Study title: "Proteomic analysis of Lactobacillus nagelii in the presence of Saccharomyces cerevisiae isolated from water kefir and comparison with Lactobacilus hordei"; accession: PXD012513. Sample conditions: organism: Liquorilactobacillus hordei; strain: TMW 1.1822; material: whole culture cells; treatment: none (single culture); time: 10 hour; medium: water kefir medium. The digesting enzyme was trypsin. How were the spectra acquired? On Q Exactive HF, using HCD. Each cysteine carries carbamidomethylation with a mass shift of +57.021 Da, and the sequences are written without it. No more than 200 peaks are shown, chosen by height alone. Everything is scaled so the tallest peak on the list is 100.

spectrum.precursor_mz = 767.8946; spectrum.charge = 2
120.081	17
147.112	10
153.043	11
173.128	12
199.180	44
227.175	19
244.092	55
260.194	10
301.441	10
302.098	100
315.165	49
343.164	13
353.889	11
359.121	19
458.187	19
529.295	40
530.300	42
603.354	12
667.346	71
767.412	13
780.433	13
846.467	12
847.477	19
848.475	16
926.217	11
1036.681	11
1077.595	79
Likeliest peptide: AGDVDPSIIPYLM[Oxidation]K
Probability correct: 90%
Molecular formula: C69H111N15O22S | Monoisotopic mass: 1533.7749 Da | Mass error: -0.2 ppm | Observed mass: 1533.775 Da | Order not shown by the fragments: A1-D3, P6-I8, P10-M13
Identified fragments:
147.112,y1
199.180,II-CO internal
227.175,II internal
244.092,b3
315.165,a4
343.164,b4
458.187,b5
530.300,y9-H2O^2+
667.346,y5
780.433,y6
1077.595,y9